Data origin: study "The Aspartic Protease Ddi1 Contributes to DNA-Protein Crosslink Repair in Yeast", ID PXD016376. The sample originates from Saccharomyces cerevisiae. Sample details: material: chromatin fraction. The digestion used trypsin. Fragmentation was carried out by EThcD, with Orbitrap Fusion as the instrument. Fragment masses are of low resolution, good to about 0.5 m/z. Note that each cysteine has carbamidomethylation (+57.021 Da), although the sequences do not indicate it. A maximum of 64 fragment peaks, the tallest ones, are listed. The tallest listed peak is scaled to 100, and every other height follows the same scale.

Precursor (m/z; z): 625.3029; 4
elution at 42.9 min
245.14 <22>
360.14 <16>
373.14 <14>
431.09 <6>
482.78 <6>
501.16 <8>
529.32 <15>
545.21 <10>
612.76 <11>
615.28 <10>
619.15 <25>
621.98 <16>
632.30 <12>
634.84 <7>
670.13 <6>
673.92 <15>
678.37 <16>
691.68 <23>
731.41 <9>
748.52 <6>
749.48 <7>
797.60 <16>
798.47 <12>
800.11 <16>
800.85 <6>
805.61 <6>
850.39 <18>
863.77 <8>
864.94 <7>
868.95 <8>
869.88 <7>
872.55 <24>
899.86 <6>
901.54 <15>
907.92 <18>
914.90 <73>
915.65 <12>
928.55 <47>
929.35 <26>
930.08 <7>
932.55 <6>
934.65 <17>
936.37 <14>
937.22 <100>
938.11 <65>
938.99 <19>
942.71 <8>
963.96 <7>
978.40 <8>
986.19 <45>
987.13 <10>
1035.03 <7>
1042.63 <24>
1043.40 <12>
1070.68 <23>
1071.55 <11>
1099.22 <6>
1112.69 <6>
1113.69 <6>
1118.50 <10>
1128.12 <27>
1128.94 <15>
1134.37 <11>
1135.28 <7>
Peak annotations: 245.14 c2, 360.14 c3, 529.32 z5, 545.21 c5, 615.28 b6, 632.30 c6, 673.92 c13++, 731.41 c14++, 800.11 c15++, 850.39 c8, 868.95 y16++, 901.54 z8, 928.55 c17++, 934.65 z17++, 978.40 z18++, 986.19 c18++ or y18++, 1042.63 c19++, 1070.68 z20++, 1118.50 c11, 1128.12 z21++
Peptide: RADANSFAGPNLDDHQEDLLATK
Confidence: 0.99
PTMs: none; Chemical formula: C105H164N32O39; Calculated mass: 2497.1833 Da; Precursor mass error: -0.3 ppm; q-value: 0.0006; Protein: Coatomer subunit gamma (SEC21, P32074); Measured neutral mass: 2497.182 Da; Residues whose order the peaks leave open: R1-A2, A4-N5, G9-N11, L12-D13, Q16-E17, L20-K23